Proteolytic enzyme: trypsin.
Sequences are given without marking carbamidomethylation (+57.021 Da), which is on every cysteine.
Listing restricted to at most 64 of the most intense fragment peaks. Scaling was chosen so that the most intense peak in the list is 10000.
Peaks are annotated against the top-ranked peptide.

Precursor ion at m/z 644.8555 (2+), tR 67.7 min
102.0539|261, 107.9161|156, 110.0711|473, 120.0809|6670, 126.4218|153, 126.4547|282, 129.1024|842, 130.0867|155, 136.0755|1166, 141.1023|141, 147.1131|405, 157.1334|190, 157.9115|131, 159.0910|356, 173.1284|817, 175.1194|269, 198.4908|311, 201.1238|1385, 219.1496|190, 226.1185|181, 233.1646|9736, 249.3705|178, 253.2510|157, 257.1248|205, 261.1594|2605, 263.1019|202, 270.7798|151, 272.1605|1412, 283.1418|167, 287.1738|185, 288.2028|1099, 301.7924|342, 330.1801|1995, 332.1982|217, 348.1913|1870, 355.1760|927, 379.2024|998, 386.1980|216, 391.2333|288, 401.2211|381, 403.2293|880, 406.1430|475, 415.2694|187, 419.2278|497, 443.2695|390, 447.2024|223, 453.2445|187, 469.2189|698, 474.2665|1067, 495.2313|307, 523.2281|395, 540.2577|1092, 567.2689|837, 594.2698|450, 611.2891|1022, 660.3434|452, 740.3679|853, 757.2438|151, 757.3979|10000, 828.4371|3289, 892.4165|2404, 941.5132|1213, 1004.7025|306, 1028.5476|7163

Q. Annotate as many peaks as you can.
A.
Imm-F	120.0809
y1-H2O	129.1024
y1-NH3	130.0867
y1	147.1131
Imm-W	159.0910
y2-NH3	201.1238
a2	233.1646
int ANA	257.1248
b2	261.1594
y3-NH3	272.1605
b3-H2O	330.1801
b3	348.1913
int APW	355.1760
y7++	379.2024
y4	403.2293
b4-H2O	443.2695
int PWAN	469.2189
y5	474.2665
int PWANA	540.2577
int PWANAA	611.2891
y6	660.3434
y7-NH3	740.3679
y7	757.3979
y8	828.4371
y9	941.5132
y10	1028.5476

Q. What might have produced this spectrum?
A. FISLAPWANAAK (very high, 99%)

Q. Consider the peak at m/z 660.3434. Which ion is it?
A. Ion: y6. m/z: 660.3434. Corresponds to the last 6 residues (WANAAK), charge 1+.

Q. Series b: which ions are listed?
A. b2 and b3.

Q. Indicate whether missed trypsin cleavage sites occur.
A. Zero missed sites.

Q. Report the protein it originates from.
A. CwfJ domain-containing protein (SMACR_05975, A0A8S8ZQS8), residues 227 to 238.